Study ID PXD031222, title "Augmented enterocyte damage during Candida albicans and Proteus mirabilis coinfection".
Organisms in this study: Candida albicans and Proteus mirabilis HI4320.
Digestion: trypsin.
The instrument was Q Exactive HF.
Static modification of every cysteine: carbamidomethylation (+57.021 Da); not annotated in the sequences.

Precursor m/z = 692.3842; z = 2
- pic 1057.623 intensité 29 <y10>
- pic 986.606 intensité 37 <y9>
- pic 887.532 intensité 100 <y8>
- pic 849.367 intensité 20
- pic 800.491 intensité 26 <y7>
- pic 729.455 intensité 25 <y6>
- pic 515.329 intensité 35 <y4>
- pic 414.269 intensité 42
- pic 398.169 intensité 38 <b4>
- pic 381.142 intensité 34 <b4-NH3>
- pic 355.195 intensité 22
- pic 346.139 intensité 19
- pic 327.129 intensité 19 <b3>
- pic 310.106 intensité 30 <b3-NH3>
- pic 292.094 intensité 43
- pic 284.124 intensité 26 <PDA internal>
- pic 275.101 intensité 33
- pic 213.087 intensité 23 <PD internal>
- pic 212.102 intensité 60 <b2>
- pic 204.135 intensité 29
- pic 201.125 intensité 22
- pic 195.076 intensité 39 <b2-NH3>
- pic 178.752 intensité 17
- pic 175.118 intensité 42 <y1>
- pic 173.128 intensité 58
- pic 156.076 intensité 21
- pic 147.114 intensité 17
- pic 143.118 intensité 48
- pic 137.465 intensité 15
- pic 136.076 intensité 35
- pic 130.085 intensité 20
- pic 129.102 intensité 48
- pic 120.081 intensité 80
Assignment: NPDAVSALTLNIR
Estimated probability: 99%
PTMs: none
Precursor mass error: +1.5 ppm
Matched intensity: 49%
Bond coverage: 8 of 12
Source protein: Carbon-nitrogen hydrolase (PMI3637, B4EX36)
Protein's organism: Proteus mirabilis
Neutral mass: 1382.754 Da
Stretches of unproven order: N1-P2, L8-T9, L10-I12